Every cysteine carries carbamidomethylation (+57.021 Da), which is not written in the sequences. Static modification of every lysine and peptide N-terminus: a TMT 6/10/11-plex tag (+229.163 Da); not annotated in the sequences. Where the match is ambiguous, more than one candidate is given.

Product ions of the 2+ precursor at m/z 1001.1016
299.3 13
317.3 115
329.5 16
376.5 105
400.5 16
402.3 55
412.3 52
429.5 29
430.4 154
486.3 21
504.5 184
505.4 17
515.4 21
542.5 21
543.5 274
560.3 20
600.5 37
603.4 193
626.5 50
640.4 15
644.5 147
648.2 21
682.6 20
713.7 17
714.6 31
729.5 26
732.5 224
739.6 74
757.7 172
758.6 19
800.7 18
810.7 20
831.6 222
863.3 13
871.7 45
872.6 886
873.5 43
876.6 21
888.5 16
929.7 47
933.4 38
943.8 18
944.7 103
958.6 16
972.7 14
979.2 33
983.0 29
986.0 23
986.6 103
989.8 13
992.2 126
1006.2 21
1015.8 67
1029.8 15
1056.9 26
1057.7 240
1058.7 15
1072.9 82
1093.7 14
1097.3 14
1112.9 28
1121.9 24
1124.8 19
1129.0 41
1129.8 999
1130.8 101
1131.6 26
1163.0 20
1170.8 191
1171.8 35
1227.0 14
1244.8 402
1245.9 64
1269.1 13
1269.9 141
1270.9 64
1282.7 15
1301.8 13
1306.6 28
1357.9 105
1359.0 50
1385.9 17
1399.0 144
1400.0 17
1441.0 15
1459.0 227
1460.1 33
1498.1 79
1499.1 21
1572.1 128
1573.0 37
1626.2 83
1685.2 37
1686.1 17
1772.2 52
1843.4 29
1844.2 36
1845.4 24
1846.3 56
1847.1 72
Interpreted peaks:
ion	m/z
y1	376.5
y2	504.5
y3	603.4
y4	732.5
y5	831.6
y6	944.7
y7	1015.8
y8	1072.9
y9	1129.8
y10	1244.8
y11	1357.9
y12	1459.0
y13	1572.1
y14	1685.2
b1	317.3
b2	430.4
b3	543.5
b4	644.5
b5	757.7
b6	872.6
b7	929.7
b8	986.6
b9	1057.7
b10	1170.8
b11	1269.9
b12	1399.0
b13	1498.1
b14	1626.2
y4-H2O	714.6
b2-H2O	412.3
b4-H2O	626.5
b5-H2O	739.6
a3	515.4
p-H2O++	992.2
y2 iso1	505.4
b5 iso1	758.6
b6 iso1	873.5
b9 iso1	1058.7
y9 iso1	1130.8
b10 iso1	1171.8
y10 iso1	1245.9
b11 iso1	1270.9
y11 iso1	1359.0
b12 iso1	1400.0
y12 iso1	1460.1
b13 iso1	1499.1
y13 iso1	1573.0
y14 iso1	1686.1
Candidate peptides:
1. SIITLDGGALVQ[Deamidated]VQK (firm, 99%)
PTMs: deamidation on Q12
Mass error: -1.8 ppm
Matched intensity: 84%
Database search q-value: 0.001
From protein: Fatty acid-binding protein, adipocyte (Fabp4, P04117)
Organism: Mus musculus
Measured neutral mass: 2000.189 Da
Order taken from the database: none

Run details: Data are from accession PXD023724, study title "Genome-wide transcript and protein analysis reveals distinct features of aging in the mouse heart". This sample is of Mus musculus origin. Recorded for this sample: strain: Diversity Outbred; material: heart; mixed in run: 10 mice of ages 6, 12 and 18 months, both sexes. The protease used was trypsin. The measurements used Orbitrap Fusion as the mass spectrometer and CID for fragmentation. Fragment masses are of low resolution, good to about 0.5 m/z.